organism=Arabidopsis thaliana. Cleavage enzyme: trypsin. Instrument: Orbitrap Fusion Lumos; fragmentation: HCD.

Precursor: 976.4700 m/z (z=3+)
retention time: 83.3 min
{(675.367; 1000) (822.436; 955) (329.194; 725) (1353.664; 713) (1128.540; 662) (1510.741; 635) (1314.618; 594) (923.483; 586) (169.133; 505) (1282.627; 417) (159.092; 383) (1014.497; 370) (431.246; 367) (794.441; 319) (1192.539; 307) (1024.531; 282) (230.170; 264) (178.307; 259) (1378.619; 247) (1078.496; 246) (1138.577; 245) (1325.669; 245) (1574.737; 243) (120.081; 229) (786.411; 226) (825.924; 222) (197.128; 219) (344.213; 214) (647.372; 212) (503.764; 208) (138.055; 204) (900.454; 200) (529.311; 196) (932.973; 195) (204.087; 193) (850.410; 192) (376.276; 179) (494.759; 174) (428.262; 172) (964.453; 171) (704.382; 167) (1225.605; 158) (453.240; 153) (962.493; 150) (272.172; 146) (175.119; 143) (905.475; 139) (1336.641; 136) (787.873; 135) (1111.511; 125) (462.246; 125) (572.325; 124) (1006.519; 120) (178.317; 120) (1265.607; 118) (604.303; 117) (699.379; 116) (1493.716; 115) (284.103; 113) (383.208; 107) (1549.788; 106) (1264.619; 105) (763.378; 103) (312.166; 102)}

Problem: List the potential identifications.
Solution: (tmt)-NSPFFTTNSGAPVWNNNSSM(ox)TVGPR, probability 99%

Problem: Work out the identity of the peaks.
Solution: 175.119 is y(1) +R; 272.172 is y(2) +P; 329.194 is y(3) +G; 428.262 is y(4) +V; 529.311 is y(5) +T; 763.378 is y(7) +SM(ox); 850.410 is y(8) +S; 964.453 is y(9) +N; 1078.496 is y(10) +N; 1192.539 is y(11) +N; 1378.619 is y(12) +W; 1574.737 is y(14) +PV; 787.873 is y(14)++; 344.213 is b(1) +(tmt)-N; 431.246 is b(2) +S; 675.367 is b(4) +PF; 822.436 is b(5) +F; 923.483 is b(6) +T; 1024.531 is b(7) +T; 1138.577 is b(8) +N; 1225.605 is b(9) +S; 1282.627 is b(10) +G; 1353.664 is b(11) +A; 1549.788 is b(13) +PV; 312.166 is y(3)-NH3; 699.379 is y(7)-CH4SO; 786.411 is y(8)-CH4SO; 900.454 is y(9)-CH4SO; 1014.497 is y(10)-CH4SO; 1128.540 is y(11)-CH4SO; 1314.618 is y(12)-CH4SO; 1510.741 is y(14)-CH4SO; 905.475 is b(6)-H2O; 1006.519 is b(7)-H2O; 1264.619 is b(10)-H2O; 1265.607 is b(10)-NH3; 1336.641 is b(11)-NH3; 647.372 is a(4); 794.441 is a(5); 1325.669 is a(11); 169.133 is internal-PV-CO; 197.128 is internal-PV; 383.208 is internal-PVW; 120.081 is imm F; 159.092 is imm W; 230.170 is tag ion

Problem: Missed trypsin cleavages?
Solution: None present.